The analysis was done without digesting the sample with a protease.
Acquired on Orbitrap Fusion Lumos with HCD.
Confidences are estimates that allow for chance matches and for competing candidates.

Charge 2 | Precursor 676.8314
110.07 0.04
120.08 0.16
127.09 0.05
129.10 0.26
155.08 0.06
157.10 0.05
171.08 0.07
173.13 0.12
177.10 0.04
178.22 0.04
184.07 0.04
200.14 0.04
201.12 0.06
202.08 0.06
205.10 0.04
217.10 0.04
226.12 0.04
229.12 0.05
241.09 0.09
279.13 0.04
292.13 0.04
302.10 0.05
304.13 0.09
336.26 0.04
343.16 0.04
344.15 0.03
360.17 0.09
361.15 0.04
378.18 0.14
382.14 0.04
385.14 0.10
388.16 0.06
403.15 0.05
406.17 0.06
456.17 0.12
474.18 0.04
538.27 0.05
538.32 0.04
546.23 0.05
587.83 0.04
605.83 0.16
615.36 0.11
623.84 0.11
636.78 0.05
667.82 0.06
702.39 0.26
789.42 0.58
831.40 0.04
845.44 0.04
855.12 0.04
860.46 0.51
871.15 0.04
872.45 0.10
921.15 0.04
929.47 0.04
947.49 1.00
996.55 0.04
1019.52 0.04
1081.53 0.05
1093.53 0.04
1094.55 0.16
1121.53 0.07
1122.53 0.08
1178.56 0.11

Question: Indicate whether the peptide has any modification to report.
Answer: No modification to report.

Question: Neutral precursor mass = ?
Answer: Mass (neutral) 1351.648 Da, computed as (m/z − 1.00728) × 2.

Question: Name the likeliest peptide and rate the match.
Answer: GGSGFSASSGRGLGVG (99%)

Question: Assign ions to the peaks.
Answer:
immonium F	120.08
y2-H2O+	157.10
GF-CO internal	177.10
b3-H2O+	184.07
b3+	202.08
GF internal	205.10
b4-H2O+	241.09
SGF internal	292.13
a5+	378.18
b5-H2O+	388.16
b5+	406.17
b7-H2O+	546.23
y7+	615.36
prec-H2O++	667.82
y8+	702.39
y9+	789.42
y10+	860.46
y11-H2O+	929.47
y11+	947.49
a13+	1093.53
y12+	1094.55
b13+	1121.53
b13+ M+1	1122.53
b14+	1178.56

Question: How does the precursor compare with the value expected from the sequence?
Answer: We calculate m/z 676.8313, so the error is +0.2 ppm.

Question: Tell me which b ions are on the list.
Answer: b3, b5, b13 and b14.